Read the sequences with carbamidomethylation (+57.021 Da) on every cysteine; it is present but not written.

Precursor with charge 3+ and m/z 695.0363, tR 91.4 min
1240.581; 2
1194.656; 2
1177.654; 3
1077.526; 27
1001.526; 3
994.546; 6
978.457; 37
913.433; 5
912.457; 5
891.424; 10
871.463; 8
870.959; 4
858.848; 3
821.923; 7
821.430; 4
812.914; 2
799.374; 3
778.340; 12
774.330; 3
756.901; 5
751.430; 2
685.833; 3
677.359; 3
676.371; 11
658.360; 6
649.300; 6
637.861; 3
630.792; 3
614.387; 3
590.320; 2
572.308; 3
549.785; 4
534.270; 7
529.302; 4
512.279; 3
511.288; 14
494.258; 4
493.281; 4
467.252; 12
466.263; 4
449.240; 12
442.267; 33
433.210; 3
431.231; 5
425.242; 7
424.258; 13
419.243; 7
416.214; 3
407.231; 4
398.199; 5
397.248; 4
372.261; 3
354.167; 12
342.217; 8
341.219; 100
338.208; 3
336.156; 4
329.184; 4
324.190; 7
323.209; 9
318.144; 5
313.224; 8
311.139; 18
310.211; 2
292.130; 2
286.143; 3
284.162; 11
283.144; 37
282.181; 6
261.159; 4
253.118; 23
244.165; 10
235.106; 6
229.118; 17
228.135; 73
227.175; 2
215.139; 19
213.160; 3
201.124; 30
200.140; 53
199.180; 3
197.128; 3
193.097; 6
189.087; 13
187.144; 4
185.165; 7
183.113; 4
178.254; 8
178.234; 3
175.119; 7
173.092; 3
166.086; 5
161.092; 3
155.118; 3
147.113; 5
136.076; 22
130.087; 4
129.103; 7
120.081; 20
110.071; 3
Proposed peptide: DIIVEGFNSLGWHLEKPK as its M+1 isotope (70%); DIIVEGFN(deam)SLGWHLEKPK (5%)
Deamidation and a 13C precursor both add about 1 Da.
Neutral mass: 2082.087 Da (M+1 peak)
Explained peaks (best match):
| m/z | ion |
|---|---|
| 147.11 | y1 |
| 244.17 | y2 |
| 372.26 | y3 |
| 614.39 | y5 |
| 994.55 | y8 |
| 1194.66 | y10 |
| 756.90 | y13++ |
| 821.43 | y14++ |
| 870.96 | y15++ |
| 229.12 | b2 |
| 129.10 | y1-H2O |
| 130.09 | y1-NH3 |
| 812.91 | y14-NH3++ |
| 324.19 | b3-H2O |
| 201.12 | a2 |
| 110.07 | imm(H) |
| 120.08 | imm(F) |
| 871.46 | y15++ iso1 |

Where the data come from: Species: Moorella thermoacetica ATCC 39073. The sample: strain: ATCC 39073. The protein sample was treated with trypsin for digestion. How were the spectra acquired? On Orbitrap Fusion Lumos, using HCD.